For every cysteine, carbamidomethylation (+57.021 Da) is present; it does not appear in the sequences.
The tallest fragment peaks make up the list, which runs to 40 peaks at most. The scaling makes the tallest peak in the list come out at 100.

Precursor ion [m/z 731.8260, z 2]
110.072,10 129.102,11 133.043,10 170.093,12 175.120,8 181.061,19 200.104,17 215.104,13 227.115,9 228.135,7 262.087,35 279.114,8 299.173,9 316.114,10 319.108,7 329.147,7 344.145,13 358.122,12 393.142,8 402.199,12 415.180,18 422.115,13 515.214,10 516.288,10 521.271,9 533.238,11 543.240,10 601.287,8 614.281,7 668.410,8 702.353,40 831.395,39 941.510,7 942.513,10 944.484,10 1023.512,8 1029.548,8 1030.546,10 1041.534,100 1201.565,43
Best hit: NM[Oxidation]CPIEGEGNVAR
Match confidence: near certain, 99%
Chemical formula: C57H95N19O22S2; Monoisotopic mass: 1461.6340 Da; Error: +2.3 ppm; From protein: Aminoacyl tRNA synthase complex-interacting multifunctional protein 2 (aimp2, Q7T3C0); Measured neutral mass: 1461.637 Da
Peak labels:
1041.534,y10
1201.565,y11
702.353,y7
831.395,y8
262.087,b2
422.115,b3
516.288,y5
944.484,y9
316.114,internal-EGE
133.043,immonium C(cam)
521.271,y10^2
1023.512,y10-18
601.287,y11^2
175.120,y1

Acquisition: The sample comes from Danio rerio. Zebrafish carrying CRISPR knockout alleles of naa80, the actin N-terminal acetyltransferase, were used to test whether Naa80 acetylates actins in vivo. Skeletal muscle, heart and gut from wild-type, heterozygous and homozygous (two allele) adult fish were analysed by shotgun proteomics to read actin N-terminal acetylation status. Recorded for this sample: material: gut; genotype: wild type. The proteins underwent trypsin digestion. The measurements used Orbitrap Exploris 480 as the mass spectrometer and HCD for fragmentation.